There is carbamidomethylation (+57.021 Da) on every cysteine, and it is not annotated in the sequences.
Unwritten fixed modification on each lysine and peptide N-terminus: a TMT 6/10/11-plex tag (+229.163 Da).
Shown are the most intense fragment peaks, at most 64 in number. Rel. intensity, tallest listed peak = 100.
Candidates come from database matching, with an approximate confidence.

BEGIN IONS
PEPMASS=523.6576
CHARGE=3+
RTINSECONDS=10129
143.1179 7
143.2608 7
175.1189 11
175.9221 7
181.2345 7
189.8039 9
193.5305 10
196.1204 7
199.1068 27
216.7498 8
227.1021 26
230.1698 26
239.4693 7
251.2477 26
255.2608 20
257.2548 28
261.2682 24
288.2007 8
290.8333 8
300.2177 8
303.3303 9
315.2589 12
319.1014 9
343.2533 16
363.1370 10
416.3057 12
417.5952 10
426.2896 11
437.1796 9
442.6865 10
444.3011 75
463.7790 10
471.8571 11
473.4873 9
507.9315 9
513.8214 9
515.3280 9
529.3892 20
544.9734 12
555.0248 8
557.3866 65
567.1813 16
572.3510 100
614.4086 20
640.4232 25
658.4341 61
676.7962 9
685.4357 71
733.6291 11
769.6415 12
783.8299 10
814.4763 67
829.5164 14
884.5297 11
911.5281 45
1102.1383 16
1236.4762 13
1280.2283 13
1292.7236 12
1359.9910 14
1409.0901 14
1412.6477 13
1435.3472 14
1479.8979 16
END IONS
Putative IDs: {"ITLTPEIGLNLR": "very high, 99%"}
Modifications: only the fixed ones; Molecular formula: C68[13C]4H126N17[15N]O20; Calculated monoisotopic mass: 1567.9500 Da; Precursor mass error: +0.6 ppm; Explained intensity: 57%; Bonds covered: 10 of 11; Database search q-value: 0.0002; Neutral mass: 1567.951 Da
Explained peaks: 175.1189 -> y(1) +R | 288.2007 -> y(2) +L | 515.3280 -> y(4) +LN | 572.3510 -> y(5) +G | 685.4357 -> y(6) +I | 814.4763 -> y(7) +E | 911.5281 -> y(8) +P | 343.2533 -> b(1) +I | 444.3011 -> b(2) +T | 557.3866 -> b(3) +L | 658.4341 -> b(4) +T | 884.5297 -> b(6) +PE | 426.2896 -> b(2)-H2O | 640.4232 -> b(4)-H2O | 315.2589 -> a(1) | 416.3057 -> a(2) | 529.3892 -> a(3) | 199.1068 -> internal TP | 227.1021 -> internal PE | 230.1698 -> cleaved tag

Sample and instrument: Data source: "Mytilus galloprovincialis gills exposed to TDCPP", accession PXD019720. The sample analysed here came from Mytilus galloprovincialis. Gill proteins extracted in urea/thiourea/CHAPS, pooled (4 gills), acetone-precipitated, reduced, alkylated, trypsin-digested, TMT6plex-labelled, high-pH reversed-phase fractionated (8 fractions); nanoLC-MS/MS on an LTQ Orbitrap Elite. Sample details: run type: fraction series; material: gills; mixed conditions: control, solvent control (acetone) and TDCPP 10 µg/L at 7 and 28 days; extract: high pH reversed-phase peptide fraction; fraction: fraction 7. Proteins were cut into peptides with trypsin. Instrument used: LTQ Orbitrap Elite.